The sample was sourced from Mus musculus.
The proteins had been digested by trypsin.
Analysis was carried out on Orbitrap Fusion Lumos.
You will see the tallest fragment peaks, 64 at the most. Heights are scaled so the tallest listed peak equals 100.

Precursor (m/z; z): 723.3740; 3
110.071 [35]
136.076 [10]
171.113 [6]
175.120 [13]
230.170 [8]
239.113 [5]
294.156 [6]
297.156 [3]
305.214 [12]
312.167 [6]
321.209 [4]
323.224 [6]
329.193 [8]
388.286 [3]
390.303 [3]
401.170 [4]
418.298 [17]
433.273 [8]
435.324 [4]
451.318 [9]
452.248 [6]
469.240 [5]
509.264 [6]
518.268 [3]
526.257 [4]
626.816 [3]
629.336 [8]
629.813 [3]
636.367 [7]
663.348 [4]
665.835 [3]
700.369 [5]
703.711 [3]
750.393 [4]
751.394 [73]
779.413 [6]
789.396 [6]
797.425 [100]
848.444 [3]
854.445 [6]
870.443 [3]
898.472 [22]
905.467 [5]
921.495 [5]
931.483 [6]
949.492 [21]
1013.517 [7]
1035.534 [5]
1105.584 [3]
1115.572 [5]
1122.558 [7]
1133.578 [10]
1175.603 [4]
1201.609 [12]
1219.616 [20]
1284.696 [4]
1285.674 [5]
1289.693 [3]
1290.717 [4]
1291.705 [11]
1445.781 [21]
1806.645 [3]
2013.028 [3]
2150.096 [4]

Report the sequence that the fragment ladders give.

At charge 3+, a precursor m/z of 723.3740 gives a neutral mass of 2167.100 Da.

y series | from C-terminus | start H2O + H+ (19.018):
y1 175.120: +156.102 = R
y3 329.193: +154.073 = a gap that could be G + P
y? 629.336: +300.143 = residues left unassigned
y? 700.369: +71.033 = A
y? 797.425: +97.056 = P
y? 898.472: +101.047 = T
y? 1035.534: +137.062 = H
y? 1122.558: +87.024 = S
y? 1219.616: +97.058 = P
Beyond the last y ion, up to the whole peptide (MH+): 948.49 = residues left unassigned

b series, N-terminal residue first, counted from a proton (1.007):
b1 418.298: +417.291 = L/I with the terminal +304.21
b? 636.367: +218.069 = a gap that could be A + M(+15.99), or M + S
b? 751.394: +115.027 = D
b? 848.444: +97.050 = P
b? 949.492: +101.048 = T
b? 1133.578: +184.086 = a gap that could be P + S

These steps get as far as [TMTpro]-L[gap 218.069]DPTPSHTPA[gap 300.143][gap 154.073]R, leaving the gaps open. Each L may be isoleucine.

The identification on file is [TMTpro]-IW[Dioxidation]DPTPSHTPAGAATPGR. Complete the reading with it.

- W[Dioxidation]: calculated 218.069, observed 218.069
- GAAT: calculated 300.143, observed 300.143
- PG: calculated 154.074, observed 154.073
The peptide's calculated mass is 2167.098 Da.

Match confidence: 90%
Peak assignments: immonium H (110.07) | y(1) (175.12) | int. HT (239.11) | int. PAGA (297.16) | whole tag (305.21) | y(3)-NH3 (312.17) | y(3) (329.19) | a(1) (390.30) | b(1) (418.30) | int. PAGAAT (469.24) | y(11)-H2O++ (509.26) | y(11)++ (518.27) | b(8)-H2O++ (626.82) | y(7) (629.34) | b(2) (636.37) | y(8) (700.37) | b(3) (751.39) | y(9)-H2O (779.41) | y(9) (797.43) | b(4) (848.44) | y(10) (898.47) | a(5) (921.50) | b(5)-H2O (931.48) | b(5) (949.49) | y(11) (1035.53) | a(7) (1105.58) | b(7)-H2O (1115.57) | y(12) (1122.56) | b(7) (1133.58) | y(13)-H2O (1201.61) | y(13) (1219.62)